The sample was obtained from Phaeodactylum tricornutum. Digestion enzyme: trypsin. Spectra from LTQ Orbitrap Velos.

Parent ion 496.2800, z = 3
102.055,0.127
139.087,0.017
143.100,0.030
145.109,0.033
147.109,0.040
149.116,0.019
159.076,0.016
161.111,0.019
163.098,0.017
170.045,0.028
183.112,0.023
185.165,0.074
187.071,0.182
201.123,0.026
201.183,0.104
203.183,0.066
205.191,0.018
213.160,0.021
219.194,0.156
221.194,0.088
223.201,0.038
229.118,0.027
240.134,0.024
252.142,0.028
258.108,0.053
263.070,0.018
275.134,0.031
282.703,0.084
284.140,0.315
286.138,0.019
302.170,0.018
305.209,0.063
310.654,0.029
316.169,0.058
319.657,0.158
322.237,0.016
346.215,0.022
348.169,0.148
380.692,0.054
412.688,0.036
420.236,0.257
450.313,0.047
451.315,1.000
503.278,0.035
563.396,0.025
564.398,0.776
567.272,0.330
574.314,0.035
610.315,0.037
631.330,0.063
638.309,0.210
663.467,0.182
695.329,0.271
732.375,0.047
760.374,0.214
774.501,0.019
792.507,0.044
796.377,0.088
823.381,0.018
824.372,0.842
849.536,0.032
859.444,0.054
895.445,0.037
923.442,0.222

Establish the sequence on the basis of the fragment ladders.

The neutral mass of the precursor (m/z 496.2800, 3+) is 1485.818 Da.

The y series is read from the C-terminus and starts from water plus a proton (19.018):
y1 451.315: +432.297 = K(+304.21)
y2 564.398: +113.083 = L/I
y3 663.467: +99.069 = V
y4 792.507: +129.040 = E
y5 849.536: +57.029 = G
Whole peptide (MH+) minus the last y ion: 637.29 = a gap, left open

Series: b; read from: N-terminus; start: a proton (1.007):
b1 420.236: +419.229 = D with the terminal +304.21
b2 567.272: +147.036 = M(+15.99)
b3 638.309: +71.037 = A
b4 695.329: +57.020 = G
b5 824.372: +129.043 = E
b6 923.442: +99.070 = V
Spacing between the final b ion and MH+ minus water: 545.37 = a gap that could be K(+304.21) + L/I

The peptide that matches is [iTRAQ8plex]-DM[Oxidation]AGEVLK[iTRAQ8plex], with a calculated mass of 1485.832 Da. The mass differences alone cannot distinguish L from I.

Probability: 90%
Identified fragments: 451.32: y1+; 824.37: b5+; 564.40: y2+; 567.27: b2+; 695.33: b4+; 420.24: b1+; 923.44: b6+; 760.37: b5-CH4SO+; 638.31: b3+; 663.47: y3+; 187.07: int GE; 102.06: imm(E); 796.38: a5+; 282.70: y2++; 185.17: int VL-CO; 631.33: b4-CH4SO+; 305.21: whole tag; 859.44: b6-CH4SO+; 258.11: int AGE; 792.51: y4+; 610.32: a3+; 895.45: a6+; 574.31: b3-CH4SO+; 849.54: y5+; 229.12: int EV; 201.12: int EV-CO; 213.16: int VL; 286.14: int GEV; 774.50: y4-H2O+; 159.08: int GE-CO